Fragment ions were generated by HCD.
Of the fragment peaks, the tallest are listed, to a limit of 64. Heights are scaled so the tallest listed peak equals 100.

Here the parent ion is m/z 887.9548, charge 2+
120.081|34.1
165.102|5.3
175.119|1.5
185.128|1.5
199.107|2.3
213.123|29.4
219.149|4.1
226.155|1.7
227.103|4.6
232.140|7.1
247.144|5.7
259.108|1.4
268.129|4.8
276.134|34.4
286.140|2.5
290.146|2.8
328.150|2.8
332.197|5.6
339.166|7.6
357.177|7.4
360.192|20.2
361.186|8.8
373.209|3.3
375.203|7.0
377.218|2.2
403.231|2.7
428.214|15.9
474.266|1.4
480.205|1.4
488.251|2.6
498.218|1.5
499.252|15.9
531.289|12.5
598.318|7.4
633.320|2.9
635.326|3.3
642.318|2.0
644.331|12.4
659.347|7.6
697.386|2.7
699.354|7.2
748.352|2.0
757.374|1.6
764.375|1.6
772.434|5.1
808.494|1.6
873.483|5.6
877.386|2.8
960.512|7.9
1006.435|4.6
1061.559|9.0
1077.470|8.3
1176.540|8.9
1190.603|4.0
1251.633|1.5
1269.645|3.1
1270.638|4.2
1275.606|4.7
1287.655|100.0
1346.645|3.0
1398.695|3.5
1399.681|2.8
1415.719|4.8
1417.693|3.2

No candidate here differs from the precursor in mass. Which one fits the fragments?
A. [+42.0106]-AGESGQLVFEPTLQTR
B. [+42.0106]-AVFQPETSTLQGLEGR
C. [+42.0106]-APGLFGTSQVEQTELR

Selected: B, [+42.0106]-AVFQPETSTLQGLEGR.

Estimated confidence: 0.99
Assignments: 120.08 imm(F) | 175.12 y1+ | 185.13 a2+ | 199.11 internal PE-CO | 213.12 b2+ | 219.15 internal VF-CO | 227.10 internal PE | 232.14 y2+ | 247.14 internal VF | 276.13 internal FQ | 328.15 internal PET | 332.20 a3+ | 357.18 internal GLEG | 360.19 b3+ | 361.19 y3+ | 375.20 internal VFQ | 428.21 internal QGLE | 474.27 y4+ | 488.25 b4+ | 531.29 y5+ | 635.33 y12-H2O++ | 642.32 y6-NH3+ | 644.33 y12++ | 659.35 y6+ | 699.35 y13-H2O++ | 772.43 y7+ | 873.48 y8+ | 960.51 y9+ | 1061.56 y10+ | 1190.60 y11+ | 1269.65 y12-H2O+ | 1270.64 y12-NH3+ | 1287.66 y12+ | 1398.70 y13-NH3+ | 1415.72 y13+